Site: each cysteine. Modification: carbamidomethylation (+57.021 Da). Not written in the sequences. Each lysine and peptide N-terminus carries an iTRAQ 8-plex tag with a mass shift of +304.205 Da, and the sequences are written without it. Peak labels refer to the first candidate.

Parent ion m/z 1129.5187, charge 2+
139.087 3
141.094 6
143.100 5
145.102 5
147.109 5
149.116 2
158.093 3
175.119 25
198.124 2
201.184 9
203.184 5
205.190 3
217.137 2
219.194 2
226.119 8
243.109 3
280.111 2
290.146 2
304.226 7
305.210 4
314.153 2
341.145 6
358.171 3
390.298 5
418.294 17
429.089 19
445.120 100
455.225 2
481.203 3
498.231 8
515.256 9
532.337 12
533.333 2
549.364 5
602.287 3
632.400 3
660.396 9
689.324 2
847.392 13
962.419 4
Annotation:
175.119 → y1
418.294 → b1
847.392 → y8
532.337 → b2
660.396 → b3
515.256 → y4
498.231 → y4-NH3
341.145 → internal PQD
390.298 → a1
305.210 → intact tag
962.419 → y9
158.093 → y1-NH3
632.400 → a3
602.287 → y5
533.333 → b2 isotope
689.324 → y6
290.146 → y2
Proposed sequence: LNQVCFDDDGTSSPQDR
Confidence: 0.99
Elemental formula: C85[13C]7H144N27[15N]O36S
Monoisotopic mass: 2257.0224 Da
Observed mass: 2257.023 Da
Order not shown by the fragments: V4-D8, G10-T11, P14-Q15

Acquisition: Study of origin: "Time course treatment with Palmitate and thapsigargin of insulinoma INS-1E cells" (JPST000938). Species: Rattus rattus. Conditions of this sample: material: INS-1E insulinoma cells; strain: INS-1E. Enzyme: trypsin. Instrument: LTQ Orbitrap Velos, HCD.